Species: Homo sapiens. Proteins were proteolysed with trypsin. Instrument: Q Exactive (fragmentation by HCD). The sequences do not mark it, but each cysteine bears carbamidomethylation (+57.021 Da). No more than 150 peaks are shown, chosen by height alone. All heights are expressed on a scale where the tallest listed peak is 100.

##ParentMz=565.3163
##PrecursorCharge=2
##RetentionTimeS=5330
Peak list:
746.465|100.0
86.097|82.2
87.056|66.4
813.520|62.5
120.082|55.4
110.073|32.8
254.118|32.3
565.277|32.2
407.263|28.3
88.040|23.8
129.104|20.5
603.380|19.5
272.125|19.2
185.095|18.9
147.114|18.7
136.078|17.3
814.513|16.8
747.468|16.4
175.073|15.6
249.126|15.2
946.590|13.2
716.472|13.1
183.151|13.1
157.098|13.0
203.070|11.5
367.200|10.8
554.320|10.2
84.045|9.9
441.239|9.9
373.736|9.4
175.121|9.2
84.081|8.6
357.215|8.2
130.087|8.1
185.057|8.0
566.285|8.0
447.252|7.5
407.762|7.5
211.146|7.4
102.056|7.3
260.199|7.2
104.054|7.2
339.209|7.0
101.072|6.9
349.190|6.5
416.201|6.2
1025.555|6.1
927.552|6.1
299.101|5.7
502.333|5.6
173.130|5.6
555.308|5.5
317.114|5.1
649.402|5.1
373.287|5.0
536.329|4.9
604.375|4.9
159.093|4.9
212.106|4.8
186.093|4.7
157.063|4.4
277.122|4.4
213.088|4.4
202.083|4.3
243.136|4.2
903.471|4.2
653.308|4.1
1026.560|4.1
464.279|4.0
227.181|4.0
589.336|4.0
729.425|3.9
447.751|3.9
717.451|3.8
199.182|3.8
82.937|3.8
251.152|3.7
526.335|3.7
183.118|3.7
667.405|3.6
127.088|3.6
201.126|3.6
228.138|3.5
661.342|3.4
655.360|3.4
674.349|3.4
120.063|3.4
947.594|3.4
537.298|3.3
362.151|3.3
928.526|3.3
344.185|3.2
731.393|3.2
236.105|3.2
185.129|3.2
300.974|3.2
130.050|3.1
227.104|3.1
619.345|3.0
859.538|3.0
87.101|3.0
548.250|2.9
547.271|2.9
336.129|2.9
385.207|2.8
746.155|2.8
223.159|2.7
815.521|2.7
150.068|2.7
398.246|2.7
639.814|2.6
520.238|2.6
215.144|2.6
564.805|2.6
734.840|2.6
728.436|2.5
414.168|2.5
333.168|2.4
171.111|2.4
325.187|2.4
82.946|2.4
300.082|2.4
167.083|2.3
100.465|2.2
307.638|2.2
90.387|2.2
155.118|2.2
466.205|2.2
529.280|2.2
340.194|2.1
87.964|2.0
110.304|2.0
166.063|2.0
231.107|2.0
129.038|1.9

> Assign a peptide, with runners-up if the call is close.
DSNPLTEILK [near certain, 99%]

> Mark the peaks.
E-H2O immonium	84.045
K-NH3 immonium	84.081
L/I immonium	86.097
N immonium	87.056
L/I immonium 13C	87.101
a1	88.040
E immonium	102.056
y1-H2O	129.104
y1-NH3	130.087
y1	147.114
a2	175.073
b2-H2O	185.057
b2	203.070
y2	260.199
b3-H2O	299.101
b3-NH3	300.082
b3	317.114
internal LTE	344.185
y3	373.287
y7^2	407.263
y7^2 13C	407.762
b4	414.168
internal PLTE	441.239
y8^2	464.279
y4	502.333
y5	603.380
y6	716.472
y7	813.520
y8	927.552